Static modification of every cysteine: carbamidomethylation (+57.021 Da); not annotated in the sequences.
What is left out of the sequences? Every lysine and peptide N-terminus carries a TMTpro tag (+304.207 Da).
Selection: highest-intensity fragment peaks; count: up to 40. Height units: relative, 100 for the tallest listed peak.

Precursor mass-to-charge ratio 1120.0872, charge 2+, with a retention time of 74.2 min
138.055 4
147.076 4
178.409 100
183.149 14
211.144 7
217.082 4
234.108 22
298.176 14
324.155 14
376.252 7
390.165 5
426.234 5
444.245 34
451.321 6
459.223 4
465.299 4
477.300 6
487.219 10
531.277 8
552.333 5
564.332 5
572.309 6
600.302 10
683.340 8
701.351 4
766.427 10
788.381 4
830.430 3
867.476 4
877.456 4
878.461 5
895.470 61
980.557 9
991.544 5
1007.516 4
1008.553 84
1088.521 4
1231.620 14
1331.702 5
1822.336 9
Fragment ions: y1 at 147.076; y2 at 234.108; y4 at 444.245; y5 at 531.277; y11 at 1231.620; b1 at 376.252; b2 at 477.300; b3 at 564.332; b5 at 766.427; b6 at 895.470; b7 at 1008.553; b10 at 1331.702; y2-NH3 at 217.082; y4-H2O at 426.234; b6-H2O at 877.456; a6 at 867.476; a7 at 980.557; internal LP-CO at 183.149; internal LP at 211.144; internal SPL at 298.176; internal PPE at 324.155; internal PEY at 390.165; internal PPEY at 487.219; internal PPEYL at 600.302; internal PPEYLT at 701.351
Proposed sequence: ATSTTELPPEYLTSPLSQ
Conf.: very strong
Next best: none
Calculated monoisotopic mass: 2238.1592 Da
Precursor error: +0.3 ppm
Bonds covered: 11 of 17
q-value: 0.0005
Protein: Hepatocyte growth factor-regulated tyrosine kinase substrate (HGS, O14964)
Residues: 227-244
Taxon: Homo sapiens
Measured neutral mass: 2238.160 Da
Specificity: one end was not made by the enzyme

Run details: The sample derives from Homo sapiens. Experimental condition: strain: HCT116; material: cell lysate; extract: soluble fraction after 48-58 °C heat gradient; multiplexed treatments: water control, O-acetyl-ADP-ribose, ADP-ribose, nicotinamide, NAD, AMP (1 mM each). The protease used was trypsin. Fragment spectra were generated by HCD and measured on Orbitrap Fusion Lumos.